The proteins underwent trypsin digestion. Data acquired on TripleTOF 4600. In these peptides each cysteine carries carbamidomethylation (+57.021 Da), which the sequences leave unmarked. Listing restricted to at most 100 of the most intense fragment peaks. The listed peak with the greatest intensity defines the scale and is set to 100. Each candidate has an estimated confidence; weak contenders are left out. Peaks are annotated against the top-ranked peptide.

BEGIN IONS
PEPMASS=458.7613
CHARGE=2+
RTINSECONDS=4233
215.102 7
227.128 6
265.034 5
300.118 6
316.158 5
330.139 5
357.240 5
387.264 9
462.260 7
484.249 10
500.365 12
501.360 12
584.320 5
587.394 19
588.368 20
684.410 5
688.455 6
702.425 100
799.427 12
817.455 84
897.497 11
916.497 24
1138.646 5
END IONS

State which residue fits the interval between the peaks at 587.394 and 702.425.
That is a gap of 115.031, so it matches aspartate (D) (residue mass 115.027).

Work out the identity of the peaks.
m/z 500.37: y4
m/z 587.39: y5
m/z 702.43: y6
m/z 817.46: y7
m/z 215.10: b2
m/z 330.14: b3
m/z 684.41: y6-18
m/z 799.43: y7-18

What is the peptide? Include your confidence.
- VDDSLLVR (0.99)

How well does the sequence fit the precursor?
Taking 458.7585 as the calculated m/z, the error equals +6.0 ppm.

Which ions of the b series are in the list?
b2 and b3.